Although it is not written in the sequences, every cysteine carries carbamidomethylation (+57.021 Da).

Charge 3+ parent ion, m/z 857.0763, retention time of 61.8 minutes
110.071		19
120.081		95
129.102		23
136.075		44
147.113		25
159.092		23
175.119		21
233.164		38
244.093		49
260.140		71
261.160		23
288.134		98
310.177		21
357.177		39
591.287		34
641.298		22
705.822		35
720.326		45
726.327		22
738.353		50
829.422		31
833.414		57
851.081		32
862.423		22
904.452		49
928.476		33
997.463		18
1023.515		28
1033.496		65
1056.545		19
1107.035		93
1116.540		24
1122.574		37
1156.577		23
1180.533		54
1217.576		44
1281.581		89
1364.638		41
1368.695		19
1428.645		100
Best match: QDLPGACSITDLHDALSLSEVGDR
Match confidence: about even, 60%
Competing matches: another sequence or form - about even, 40%
Peak assignments:
mz,ion
110.071,imm H
175.119,y1+
244.093,b2+
357.177,b3+
738.353,y21+++
851.081,p-H2O+++
862.423,y8+
1107.035,y21++

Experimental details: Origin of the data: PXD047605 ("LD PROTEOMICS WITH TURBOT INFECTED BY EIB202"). Organism of origin: Scophthalmus maximus. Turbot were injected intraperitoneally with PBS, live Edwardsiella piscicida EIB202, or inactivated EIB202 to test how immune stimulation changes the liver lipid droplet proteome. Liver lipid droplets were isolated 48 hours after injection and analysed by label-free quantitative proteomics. Recorded for this sample: material: liver lipid droplets; time: 48 hours post-injection; treatment: PBS injection (control). Protein digestion was performed with trypsin. Measured on Q Exactive HF (HCD).